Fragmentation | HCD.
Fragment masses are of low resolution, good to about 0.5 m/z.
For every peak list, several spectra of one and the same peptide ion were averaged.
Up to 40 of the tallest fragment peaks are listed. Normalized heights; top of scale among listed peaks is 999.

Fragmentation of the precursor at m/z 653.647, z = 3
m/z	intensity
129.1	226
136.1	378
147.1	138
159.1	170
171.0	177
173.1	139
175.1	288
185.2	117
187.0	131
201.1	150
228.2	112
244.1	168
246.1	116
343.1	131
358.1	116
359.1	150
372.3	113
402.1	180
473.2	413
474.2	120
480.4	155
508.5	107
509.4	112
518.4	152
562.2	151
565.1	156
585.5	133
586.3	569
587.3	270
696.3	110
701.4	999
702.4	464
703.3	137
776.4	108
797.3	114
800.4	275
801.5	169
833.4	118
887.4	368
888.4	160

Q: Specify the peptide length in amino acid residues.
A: 17 residues in total.

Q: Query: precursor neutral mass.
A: First m/z − 1.00728, then × 3: 1957.919 Da.

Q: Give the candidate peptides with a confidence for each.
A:
1. YTHYMTSSTSVDINLAR	firm, 99%

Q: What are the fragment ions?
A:
| m/z | ion |
|---|---|
| 175.1 | y_1 |
| 246.1 | y_2 |
| 359.1 | y_3 |
| 473.2 | y_4 |
| 586.3 | y_5 |
| 701.4 | y_6 |
| 800.4 | y_7 |
| 887.4 | y_8 |
| 402.1 | b_3 |
| 565.1 | b_4 |
| 696.3 | b_5 |
| 797.3 | b_6 |
| 136.1 | immonium Y |
| 474.2 | y_4 iso1 |
| 587.3 | y_5 iso1 |
| 702.4 | y_6 iso1 |
| 801.5 | y_7 iso1 |
| 888.4 | y_8 iso1 |

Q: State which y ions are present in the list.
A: y1, y2, y3, y4, y5, y6, y7 and y8.

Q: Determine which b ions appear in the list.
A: b3, b4, b5 and b6.

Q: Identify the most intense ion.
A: m/z 701.4 is y_6: the last 6 residues (DINLAR), charge 1+.

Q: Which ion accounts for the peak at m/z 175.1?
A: For m/z 175.1, the assignment is y_1: the last residue (R), charge 1+.